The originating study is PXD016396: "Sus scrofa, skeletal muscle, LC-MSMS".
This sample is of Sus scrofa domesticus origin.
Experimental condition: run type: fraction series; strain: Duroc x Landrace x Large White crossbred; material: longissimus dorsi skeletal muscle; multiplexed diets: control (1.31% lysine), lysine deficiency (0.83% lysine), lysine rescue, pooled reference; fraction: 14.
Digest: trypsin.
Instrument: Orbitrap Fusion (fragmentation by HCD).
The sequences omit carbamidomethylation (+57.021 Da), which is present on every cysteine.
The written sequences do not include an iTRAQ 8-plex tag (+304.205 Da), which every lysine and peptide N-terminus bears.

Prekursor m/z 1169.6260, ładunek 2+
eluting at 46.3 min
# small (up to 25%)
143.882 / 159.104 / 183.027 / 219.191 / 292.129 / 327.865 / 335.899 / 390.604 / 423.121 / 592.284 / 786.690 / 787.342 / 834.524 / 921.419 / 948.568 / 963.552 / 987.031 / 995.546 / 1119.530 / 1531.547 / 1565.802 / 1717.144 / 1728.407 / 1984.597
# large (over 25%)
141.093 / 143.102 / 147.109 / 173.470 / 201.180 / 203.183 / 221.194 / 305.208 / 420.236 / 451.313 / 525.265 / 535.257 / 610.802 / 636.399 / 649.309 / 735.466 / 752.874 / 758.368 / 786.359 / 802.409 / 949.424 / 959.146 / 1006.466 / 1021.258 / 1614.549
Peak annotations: 305.208 -> intact tag | 420.236 -> b1 | 451.313 -> y1 | 535.257 -> b2 | 592.284 -> b3 | 610.802 -> b9²⁺ | 636.399 -> y3 | 649.309 -> b4 | 735.466 -> y4 | 752.874 -> b12²⁺ | 758.368 -> a5 | 786.359 -> b5 | 802.409 -> b13²⁺ | 834.524 -> y5 | 948.568 -> y6 | 949.424 -> b6 | 1006.466 -> b7 | 1119.530 -> b8
Best hit: DDGGHYGITVANVVGQK
Est. probability: 0.99
Lower-ranked matches: -
Modifications: only the fixed ones; Chemical formula: C88[13C]14H164N28[15N]2O32; Calculated mass: 2337.2538 Da; Mass error: -7.0 ppm; Intensity explained: 51%; Cleavages seen: 14 of 16; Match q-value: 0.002; Residues the ladder does not order: V10-A11, G15-Q16